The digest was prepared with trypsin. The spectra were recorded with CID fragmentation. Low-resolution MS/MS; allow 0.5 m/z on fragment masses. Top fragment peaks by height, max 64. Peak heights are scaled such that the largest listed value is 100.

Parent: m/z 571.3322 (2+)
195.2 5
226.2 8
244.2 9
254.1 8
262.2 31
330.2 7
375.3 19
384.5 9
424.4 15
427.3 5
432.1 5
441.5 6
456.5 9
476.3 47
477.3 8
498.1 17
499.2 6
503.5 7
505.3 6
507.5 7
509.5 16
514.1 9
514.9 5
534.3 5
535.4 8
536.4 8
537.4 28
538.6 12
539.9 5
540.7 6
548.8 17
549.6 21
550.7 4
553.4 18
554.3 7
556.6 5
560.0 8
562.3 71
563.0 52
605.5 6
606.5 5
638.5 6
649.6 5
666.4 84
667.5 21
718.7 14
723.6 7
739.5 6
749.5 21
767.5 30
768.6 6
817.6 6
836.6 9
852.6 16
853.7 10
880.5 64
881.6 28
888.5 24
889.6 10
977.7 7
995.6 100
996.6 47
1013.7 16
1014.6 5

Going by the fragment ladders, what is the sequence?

Precursor: m/z 571.3322; charge: 2+; neutral mass: 1140.650 Da.

y series read C-terminus first; origin at water plus a proton (19.018):
y2 262.2: +243.2 = possibly D + K/Q, or E + N, or G + W, or R + S (order not shown)
y3 375.3: +113.1 = L/I
y4 476.3: +101.0 = T
y 817.6: +341.3 = a gap, left open
y 888.5: +70.9 = A
MH+ minus the last y ion: 253.2 = possibly P + R (order not shown)

b fragments, read from the N-terminus, starting with one proton (1.007):
b2 254.1: +253.1 = possibly P + R (order not shown)
b4 424.4: +170.3 = possibly A + V, or G + L/I (order not shown)
b5 537.4: +113.0 = L/I
b6 666.4: +129.0 = E
b7 767.5: +101.1 = T
b8 880.5: +113.0 = L/I
b9 995.6: +115.1 = D
Mass difference, last b ion to MH+ minus H2O: 128.0 = K/Q

Given the precursor mass, the b ion at 424.4 and the y ion at 817.6 break bonds that are 99.3 apart: V

Reading, N- to C-terminus: [253.1]AVLETLD(K/Q) (unresolved stretches are given as masses). L = Leu or Ile.

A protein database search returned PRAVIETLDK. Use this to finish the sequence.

Gap 253.1 -> PR (253.154)
Peptide mass: 1140.650 Da (calculated).

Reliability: almost certain
Explained peaks: [(995.6, "b9"), (666.4, "b6"), (562.3, "p-H2O 2+"), (880.5, "b8"), (476.3, "y4"), (996.6, "b9 iso1"), (262.2, "y2"), (767.5, "b7"), (881.6, "b8 iso1"), (537.4, "b5"), (888.5, "y8"), (667.5, "b6 iso1"), (749.5, "b7-H2O"), (375.3, "y3"), (852.6, "a8"), (424.4, "b4"), (538.6, "b5 iso1"), (889.6, "y8 iso1"), (384.5, "b7 2+"), (244.2, "y2-H2O"), (226.2, "a2"), (477.3, "y4 iso1"), (254.1, "b2"), (977.7, "b9-H2O"), (768.6, "b7 iso1"), (638.5, "a6"), (739.5, "a7"), (817.6, "y7")]